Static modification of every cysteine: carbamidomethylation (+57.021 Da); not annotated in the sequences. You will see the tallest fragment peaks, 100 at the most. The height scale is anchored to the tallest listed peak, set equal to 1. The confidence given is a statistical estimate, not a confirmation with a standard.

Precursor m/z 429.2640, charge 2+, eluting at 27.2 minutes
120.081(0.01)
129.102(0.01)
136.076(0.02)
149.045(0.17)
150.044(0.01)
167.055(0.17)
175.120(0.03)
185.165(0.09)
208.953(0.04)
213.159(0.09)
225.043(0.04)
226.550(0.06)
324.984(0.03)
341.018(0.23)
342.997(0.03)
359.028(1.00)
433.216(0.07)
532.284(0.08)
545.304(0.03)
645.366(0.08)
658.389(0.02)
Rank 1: VLIVGSGGR
Match probability: 98%
Chemical formula: C37H68N12O11
Calculated mass: 856.5131 Da
Precursor mass error: +0.5 ppm
Bond coverage: 4 of 8
Observed mass: 856.513 Da
Order not shown by the fragments: V1-L2, G5-G8
Assigned peaks: 175.120 y(1) | 185.165 a(2) | 213.159 b(2) | 433.216 y(5) | 532.284 y(6) | 645.366 y(7)

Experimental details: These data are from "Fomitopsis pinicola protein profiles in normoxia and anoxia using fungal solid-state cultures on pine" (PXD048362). Organism(s): Fomitopsis pinicola. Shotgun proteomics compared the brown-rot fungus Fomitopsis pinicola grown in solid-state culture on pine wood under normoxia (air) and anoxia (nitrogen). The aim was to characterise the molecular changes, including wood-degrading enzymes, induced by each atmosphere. Proteins were proteolysed with trypsin. What were the spectra measured on? Orbitrap Exploris 480.